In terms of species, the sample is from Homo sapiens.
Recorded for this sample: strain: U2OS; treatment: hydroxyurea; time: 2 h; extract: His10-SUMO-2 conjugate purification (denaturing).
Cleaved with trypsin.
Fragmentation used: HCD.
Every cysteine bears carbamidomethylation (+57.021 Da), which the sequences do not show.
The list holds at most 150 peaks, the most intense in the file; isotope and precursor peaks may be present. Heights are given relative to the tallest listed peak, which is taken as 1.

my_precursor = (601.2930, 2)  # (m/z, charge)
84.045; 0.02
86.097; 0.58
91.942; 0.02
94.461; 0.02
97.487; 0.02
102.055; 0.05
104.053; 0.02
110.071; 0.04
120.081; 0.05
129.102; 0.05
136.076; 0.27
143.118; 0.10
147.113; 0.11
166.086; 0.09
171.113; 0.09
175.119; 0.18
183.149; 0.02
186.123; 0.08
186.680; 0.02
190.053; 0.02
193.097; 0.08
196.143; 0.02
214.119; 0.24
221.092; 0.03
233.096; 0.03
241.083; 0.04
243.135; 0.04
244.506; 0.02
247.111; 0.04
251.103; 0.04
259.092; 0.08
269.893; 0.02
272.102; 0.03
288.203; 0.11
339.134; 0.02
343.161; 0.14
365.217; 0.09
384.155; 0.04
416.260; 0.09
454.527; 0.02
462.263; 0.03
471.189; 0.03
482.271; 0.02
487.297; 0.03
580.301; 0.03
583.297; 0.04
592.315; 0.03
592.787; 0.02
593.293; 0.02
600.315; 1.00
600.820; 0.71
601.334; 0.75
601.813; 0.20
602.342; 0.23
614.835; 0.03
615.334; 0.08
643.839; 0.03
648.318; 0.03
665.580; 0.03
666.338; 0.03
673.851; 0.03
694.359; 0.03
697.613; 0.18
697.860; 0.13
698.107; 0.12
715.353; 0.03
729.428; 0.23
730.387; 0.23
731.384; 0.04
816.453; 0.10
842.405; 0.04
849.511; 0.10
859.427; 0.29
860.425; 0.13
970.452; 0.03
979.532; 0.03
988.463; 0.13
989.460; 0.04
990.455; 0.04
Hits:
  [Carbamyl]-GLEEENAQLR: high, 99%
PTMs: carbamylation on the N-terminus; Precursor error: -1.7 ppm; Intensity explained: 31%; Neutral mass: 1200.571 Da
Labelled peaks: y1 = 175.12, y2 = 288.20, y3 = 416.26, y4 = 487.30, y6 = 730.39, y7 = 859.43, y8 = 988.46, b2 = 214.12, b3 = 343.16, y7-NH3 = 842.41, y8-H2O = 970.45, a2 = 186.12, internal-EE-H2O = 241.08, internal-LE = 243.14, internal-EE = 259.09, E-H2O immonium = 84.05, L/I immonium = 86.10, E immonium = 102.06, y6 iso1 = 731.38, y7 iso1 = 860.43, y8 iso1 = 989.46, y8 iso2 = 990.46